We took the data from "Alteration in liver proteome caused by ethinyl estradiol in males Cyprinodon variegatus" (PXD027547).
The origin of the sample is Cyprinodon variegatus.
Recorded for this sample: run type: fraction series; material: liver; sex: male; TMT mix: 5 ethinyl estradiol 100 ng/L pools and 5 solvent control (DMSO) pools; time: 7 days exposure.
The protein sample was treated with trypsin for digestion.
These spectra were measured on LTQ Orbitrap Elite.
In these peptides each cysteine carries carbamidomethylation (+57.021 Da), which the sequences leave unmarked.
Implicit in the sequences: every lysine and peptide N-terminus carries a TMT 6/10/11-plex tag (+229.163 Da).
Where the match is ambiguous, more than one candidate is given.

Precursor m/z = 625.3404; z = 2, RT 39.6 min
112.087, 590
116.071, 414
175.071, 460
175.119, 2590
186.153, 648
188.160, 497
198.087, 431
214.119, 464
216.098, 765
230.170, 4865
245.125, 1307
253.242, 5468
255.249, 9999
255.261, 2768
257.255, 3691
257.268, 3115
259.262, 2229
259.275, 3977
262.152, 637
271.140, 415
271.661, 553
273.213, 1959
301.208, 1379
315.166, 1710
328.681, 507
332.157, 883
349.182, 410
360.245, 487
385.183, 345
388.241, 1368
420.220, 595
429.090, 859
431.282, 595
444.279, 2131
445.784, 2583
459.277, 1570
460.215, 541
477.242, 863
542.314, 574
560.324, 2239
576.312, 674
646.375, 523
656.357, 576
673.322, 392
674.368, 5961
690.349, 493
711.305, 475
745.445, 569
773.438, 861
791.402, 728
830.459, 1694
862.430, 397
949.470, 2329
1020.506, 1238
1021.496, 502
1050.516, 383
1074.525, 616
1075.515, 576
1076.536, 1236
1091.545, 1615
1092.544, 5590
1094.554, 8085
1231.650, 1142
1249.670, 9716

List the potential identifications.
ASATNVGASSR
Certainty: firm
Other possibilities: none

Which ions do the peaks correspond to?
112.087,immonium R-NH3
175.119,y1
198.087,int(GAS-H2O)
216.098,int(GAS)
230.170,intact tag
245.125,y2-NH3
262.152,y2
271.140,int(NVG)
273.213,a1
301.208,b1
315.166,int(TNV)
332.157,y3-NH3
349.182,y3
360.245,a2
388.241,b2
420.220,y4
431.282,a3
459.277,b3
460.215,y5-NH3
477.242,y5
542.314,b4-H2O
560.324,b4
576.312,y6
646.375,a5
656.357,b5-H2O
673.322,y7-NH3
674.368,b5
690.349,y7
745.445,a6
773.438,b6
791.402,y8
830.459,b7
862.430,y9
949.470,y10
1249.670,precursor

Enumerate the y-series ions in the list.
y1, y2, y3, y4, y5, y6, y7, y8, y9 and y10.

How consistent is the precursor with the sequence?
A theoretical m/z of 625.3385 puts the error at +3.0 ppm.

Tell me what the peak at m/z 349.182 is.
m/z: 349.182 | Ion: y3 | Description: the last 3 residues (SSR), charge 1+

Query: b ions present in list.
b1, b2, b3, b4, b5, b6 and b7.